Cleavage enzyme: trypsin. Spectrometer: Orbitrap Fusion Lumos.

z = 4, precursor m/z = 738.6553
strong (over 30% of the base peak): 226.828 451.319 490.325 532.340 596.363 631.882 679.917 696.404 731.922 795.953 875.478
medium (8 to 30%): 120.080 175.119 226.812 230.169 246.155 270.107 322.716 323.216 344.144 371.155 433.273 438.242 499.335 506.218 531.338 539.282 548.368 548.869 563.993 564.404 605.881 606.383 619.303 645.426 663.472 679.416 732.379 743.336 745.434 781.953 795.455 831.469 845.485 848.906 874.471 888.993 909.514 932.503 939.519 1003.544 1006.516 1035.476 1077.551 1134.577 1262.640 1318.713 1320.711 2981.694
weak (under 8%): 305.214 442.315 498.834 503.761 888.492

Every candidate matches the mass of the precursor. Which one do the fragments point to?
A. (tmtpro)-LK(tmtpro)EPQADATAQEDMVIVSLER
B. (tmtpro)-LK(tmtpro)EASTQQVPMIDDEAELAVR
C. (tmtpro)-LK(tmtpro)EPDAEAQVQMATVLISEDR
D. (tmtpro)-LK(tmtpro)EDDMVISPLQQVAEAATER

Answer: C ((tmtpro)-LK(tmtpro)EPDAEAQVQMATVLISEDR). Matched b and y fragment ions: 4 for A, 2 for B, 15 for C and 2 for D.

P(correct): 99%
Peak identities: y1 at 175.119, intact tag at 305.214, b3++ at 490.325, y4 at 506.218, b5++ at 596.363, y5 at 619.303, b6++ at 631.882, b7++ at 696.404, b8++ at 731.922, b9++ at 795.953, b10++ at 845.485, b11++ at 909.514, y8 at 932.503, y9 at 1003.544, y10 at 1134.577, y11 at 1262.640
Probably co-isolated: (tmtpro)-QVIDDMATDATMFDVNK(tmtpro)K(tmtpro) [z=4] - y1 at 451.319, b2 at 532.340, b3 at 645.426, b5 at 875.478, b6 at 1006.516, b7 at 1077.551